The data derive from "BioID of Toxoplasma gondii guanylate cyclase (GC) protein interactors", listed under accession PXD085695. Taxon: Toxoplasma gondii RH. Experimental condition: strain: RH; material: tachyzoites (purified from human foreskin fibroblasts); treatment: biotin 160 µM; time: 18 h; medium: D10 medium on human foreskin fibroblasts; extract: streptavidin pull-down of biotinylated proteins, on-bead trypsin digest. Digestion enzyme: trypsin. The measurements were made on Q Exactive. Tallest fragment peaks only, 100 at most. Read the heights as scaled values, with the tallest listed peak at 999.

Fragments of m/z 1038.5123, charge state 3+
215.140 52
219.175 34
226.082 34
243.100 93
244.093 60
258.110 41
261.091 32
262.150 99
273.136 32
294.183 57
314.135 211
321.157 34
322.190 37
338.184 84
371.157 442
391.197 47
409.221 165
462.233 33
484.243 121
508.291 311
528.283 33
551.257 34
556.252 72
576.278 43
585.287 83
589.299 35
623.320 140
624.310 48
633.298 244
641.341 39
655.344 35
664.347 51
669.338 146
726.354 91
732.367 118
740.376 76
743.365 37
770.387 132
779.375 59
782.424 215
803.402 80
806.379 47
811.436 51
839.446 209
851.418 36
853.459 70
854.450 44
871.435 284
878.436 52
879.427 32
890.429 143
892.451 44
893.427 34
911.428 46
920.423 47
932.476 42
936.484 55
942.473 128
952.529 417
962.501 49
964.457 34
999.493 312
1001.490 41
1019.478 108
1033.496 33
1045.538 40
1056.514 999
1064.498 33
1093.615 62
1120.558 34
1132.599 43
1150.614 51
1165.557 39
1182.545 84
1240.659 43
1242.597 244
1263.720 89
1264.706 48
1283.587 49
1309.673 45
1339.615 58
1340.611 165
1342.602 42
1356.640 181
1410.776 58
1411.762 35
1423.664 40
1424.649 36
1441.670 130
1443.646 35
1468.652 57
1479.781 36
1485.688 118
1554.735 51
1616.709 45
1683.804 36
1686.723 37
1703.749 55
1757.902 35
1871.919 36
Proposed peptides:
* VAPSYAHLLPTLFSMENWGGATFDVAYR: confident
Mods: none
Chemical formula: C145H209N35O40S
Theoretical neutral mass: 3112.5117 Da
Mass error: +1.1 ppm
Explained intensity: 51%
Bonds covered: 19 of 27
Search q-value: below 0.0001
Precursor neutral mass: 3112.515 Da
Residues the ladder does not order: V1-A6, P10-L12, Y27-R28
What each peak is: int. TL = 215.140 | int. EN-H2O = 226.082 | int. EN = 244.093 | int. ME = 261.091 | y2-NH3 = 321.157 | int. AHL = 322.190 | y2 = 338.184 | y3 = 409.221 | y4 = 508.291 | int. PSYAH = 556.252 | b6 = 589.299 | y5 = 623.320 | int. PSYAHL = 669.338 | b7 = 726.354 | y6 = 770.387 | b8 = 839.446 | y7 = 871.435 | b17^2 = 936.484 | y8 = 942.473 | b9 = 952.529 | y9 = 999.493 | y10 = 1056.514 | y11 = 1242.597 | b12 = 1263.720 | y12-NH3 = 1339.615 | y12 = 1356.640 | b13 = 1410.776 | y13-NH3 = 1468.652 | y13 = 1485.688 | y14 = 1616.709 | y15-NH3 = 1686.723 | y15 = 1703.749 | b16 = 1757.902